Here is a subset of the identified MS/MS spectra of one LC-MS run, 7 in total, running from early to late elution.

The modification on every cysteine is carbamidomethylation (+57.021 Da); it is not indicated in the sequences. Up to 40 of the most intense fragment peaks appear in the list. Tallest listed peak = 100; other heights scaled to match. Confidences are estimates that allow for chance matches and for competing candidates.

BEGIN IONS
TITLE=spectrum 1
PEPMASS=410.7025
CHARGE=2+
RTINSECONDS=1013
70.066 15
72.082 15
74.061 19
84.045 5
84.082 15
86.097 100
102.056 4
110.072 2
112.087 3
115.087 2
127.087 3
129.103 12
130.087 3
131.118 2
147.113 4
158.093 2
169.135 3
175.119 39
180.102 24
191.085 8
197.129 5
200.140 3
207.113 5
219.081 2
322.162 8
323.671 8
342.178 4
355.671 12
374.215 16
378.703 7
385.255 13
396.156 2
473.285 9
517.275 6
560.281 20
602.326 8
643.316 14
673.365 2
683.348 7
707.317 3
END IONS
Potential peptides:
1. M[Oxidation]AEVAQR (confidence 99%)
Annotation: y1+ +R (175.12); y3+ +AQ (374.22); y4+ +V (473.29); y5+ +E (602.33); y6+ +A (673.37); b2+ +M[Oxidation]A (219.08); y1-NH3+ (158.09); a2+ (191.09); p-CH4SO++ (378.70); Imm-V (72.08); Imm-E-H2O (84.05); Imm-E (102.06); Imm-R-NH3 (112.09)

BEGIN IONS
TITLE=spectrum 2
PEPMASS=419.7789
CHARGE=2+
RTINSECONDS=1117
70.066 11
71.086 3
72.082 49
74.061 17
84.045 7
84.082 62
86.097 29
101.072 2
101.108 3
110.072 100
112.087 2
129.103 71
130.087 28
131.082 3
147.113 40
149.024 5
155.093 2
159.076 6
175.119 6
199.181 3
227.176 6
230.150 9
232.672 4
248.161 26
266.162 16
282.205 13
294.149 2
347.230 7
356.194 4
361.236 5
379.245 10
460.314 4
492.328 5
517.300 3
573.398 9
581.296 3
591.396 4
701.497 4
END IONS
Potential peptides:
1. HKIIVTK (confidence 99%)
Annotation: y1+ +K (147.11); y2+ +T (248.16); y3+ +V (347.23); y4+ +I (460.31); y5+ +I (573.40); y6+ +K (701.50); b2+ +HK (266.16); b3+ +I (379.25); b4+ +I (492.33); b5+ +V (591.40); y1-H2O+ (129.10); y1-NH3+ (130.09); y2-H2O+ (230.15); b3-H2O+ (361.24); int II-CO (199.18); int II (227.18); Imm-V (72.08); Imm-T (74.06); Imm-K-NH3 (84.08); Imm-L/I (86.10); Imm-K (101.11); Imm-H (110.07)

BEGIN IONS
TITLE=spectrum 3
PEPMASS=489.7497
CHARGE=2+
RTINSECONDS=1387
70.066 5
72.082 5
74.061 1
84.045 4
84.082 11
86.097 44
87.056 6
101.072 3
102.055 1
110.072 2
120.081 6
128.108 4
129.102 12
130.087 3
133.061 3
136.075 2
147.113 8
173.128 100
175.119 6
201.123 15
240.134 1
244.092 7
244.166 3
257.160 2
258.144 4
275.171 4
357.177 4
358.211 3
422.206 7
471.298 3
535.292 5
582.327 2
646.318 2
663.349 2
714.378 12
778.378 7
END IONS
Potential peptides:
1. SLDQLM[Oxidation]QK (confidence 99%)
Annotation: y1+ +K (147.11); y2+ +Q (275.17); y3+ +M[Oxidation] (422.21); y4+ +L (535.29); y5+ +Q (663.35); y6+ +D (778.38); b2+ +SL (201.12); y1-H2O+ (129.10); y1-NH3+ (130.09); y2-H2O+ (257.16); y2-NH3+ (258.14); y3-CH4SO+ (358.21); y5-NH3+ (646.32); y6-CH4SO+ (714.38); a2+ (173.13); int DQ (244.09); int LDQ (357.18); Imm-Q-NH3 (84.05); Imm-K-NH3 (84.08); Imm-L/I (86.10); Imm-Q (101.07)

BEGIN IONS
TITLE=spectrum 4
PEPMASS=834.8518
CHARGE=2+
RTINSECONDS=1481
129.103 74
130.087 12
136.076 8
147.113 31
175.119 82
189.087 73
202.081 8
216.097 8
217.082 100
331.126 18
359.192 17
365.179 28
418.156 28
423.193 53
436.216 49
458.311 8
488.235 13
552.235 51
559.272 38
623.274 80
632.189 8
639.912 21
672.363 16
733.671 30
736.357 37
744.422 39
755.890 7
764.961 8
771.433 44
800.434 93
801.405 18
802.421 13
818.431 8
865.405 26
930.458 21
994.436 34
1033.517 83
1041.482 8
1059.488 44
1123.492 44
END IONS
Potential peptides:
1. SENSQEEELAEM[Oxidation]EK (confidence 99%)
Annotation: y1+ +K (147.11); y3+ +M[Oxidation]E (423.19); y4+ +E (552.24); y5+ +A (623.27); y6+ +L (736.36); y7+ +E (865.41); y8+ +E (994.44); y9+ +E (1123.49); b2+ +SE (217.08); b3+ +N (331.13); b4+ +S (418.16); y1-H2O+ (129.10); y1-NH3+ (130.09); y3-CH4SO+ (359.19); y4-CH4SO+ (488.24); y5-CH4SO+ (559.27); y6-CH4SO+ (672.36); y7-CH4SO+ (801.41); y9-CH4SO+ (1059.49); a2+ (189.09); int NS (202.08); int SQ (216.10)

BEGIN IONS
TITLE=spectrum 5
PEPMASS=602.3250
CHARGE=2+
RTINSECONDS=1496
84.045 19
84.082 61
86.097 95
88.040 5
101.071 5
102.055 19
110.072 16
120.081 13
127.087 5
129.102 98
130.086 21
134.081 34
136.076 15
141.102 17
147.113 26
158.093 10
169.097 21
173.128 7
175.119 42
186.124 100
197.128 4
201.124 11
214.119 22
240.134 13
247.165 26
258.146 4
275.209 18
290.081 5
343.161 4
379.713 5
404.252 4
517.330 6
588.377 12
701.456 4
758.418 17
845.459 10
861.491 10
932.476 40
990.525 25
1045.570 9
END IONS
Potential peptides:
1. NVECIALEKK (confidence 99%)
Annotation: y1+ +K (147.11); y2+ +K (275.21); y3+ +E (404.25); y4+ +L (517.33); y5+ +A (588.38); y6+ +I (701.46); y7+ +C (861.49); y8+ +E (990.53); b2+ +NV (214.12); b3+ +E (343.16); y1-H2O+ (129.10); y1-NH3+ (130.09); a2+ (186.12); Imm-E-H2O (84.05); Imm-K-NH3 (84.08); Imm-L/I (86.10); Imm-E (102.06)

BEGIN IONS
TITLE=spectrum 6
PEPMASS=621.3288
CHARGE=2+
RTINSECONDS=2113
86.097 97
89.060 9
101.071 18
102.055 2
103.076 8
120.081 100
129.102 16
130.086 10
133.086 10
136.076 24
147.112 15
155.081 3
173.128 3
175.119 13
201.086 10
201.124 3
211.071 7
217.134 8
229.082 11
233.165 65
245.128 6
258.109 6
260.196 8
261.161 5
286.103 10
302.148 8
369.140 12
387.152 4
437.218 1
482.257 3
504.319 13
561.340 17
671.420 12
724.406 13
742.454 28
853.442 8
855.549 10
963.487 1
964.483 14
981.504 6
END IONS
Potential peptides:
1. FIQEYGPFLK (confidence 90%)
Annotation: y1+ +K (147.11); y2+ +L (260.20); y4+ +PF (504.32); y5+ +G (561.34); y6+ +Y (724.41); y7+ +E (853.44); y8+ +Q (981.50); b2+ +FI (261.16); y1-H2O+ (129.10); y1-NH3+ (130.09); y8-H2O+ (963.49); y8-NH3+ (964.48); y8-H2O++ (482.26); a2+ (233.17); int GP (155.08); int PF-CO (217.13); int PF (245.13); int QE (258.11); int GPF (302.15); Imm-L/I (86.10); Imm-Q (101.07); Imm-E (102.06); Imm-F (120.08); Imm-Y (136.08)

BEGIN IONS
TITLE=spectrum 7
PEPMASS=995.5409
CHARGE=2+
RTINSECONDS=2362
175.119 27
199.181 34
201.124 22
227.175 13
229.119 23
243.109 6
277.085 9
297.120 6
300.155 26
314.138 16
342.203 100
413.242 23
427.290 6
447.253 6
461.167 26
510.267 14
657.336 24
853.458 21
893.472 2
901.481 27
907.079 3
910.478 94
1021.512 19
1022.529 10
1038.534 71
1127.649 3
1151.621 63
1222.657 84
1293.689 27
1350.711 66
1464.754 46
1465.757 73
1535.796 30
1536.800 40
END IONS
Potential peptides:
1. LIDLANGAAIQGPVFSTFR (confidence 99%)
Annotation: y1+ +R (175.12); y4+ +STF (510.27); y5+ +F (657.34); y7+ +PV (853.46); y8+ +G (910.48); y9+ +Q (1038.53); y10+ +I (1151.62); y11+ +A (1222.66); y12+ +A (1293.69); y13+ +G (1350.71); y14+ +N (1464.75); y15+ +A (1535.80); b2+ +LI (227.18); b3+ +D (342.20); y9-NH3+ (1021.51); a2+ (199.18); int ID-CO (201.12); int ID (229.12); int ANG (243.11); int DLA (300.16); int IDLA (413.24); y14+ 13C (1465.76); y15+ 13C (1536.80)

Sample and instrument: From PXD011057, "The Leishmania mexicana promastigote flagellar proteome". The analysed material came from Leishmania mexicana MHOM/GT/2001/U1103. The sample: run type: fraction series; time: promastigote stage; material: deflagellated cell bodies; extract: detergent-soluble (1% octylglucoside supernatant); fraction: gel slice 3. Digestion of the proteins employed trypsin. Analysis was carried out on Q Exactive.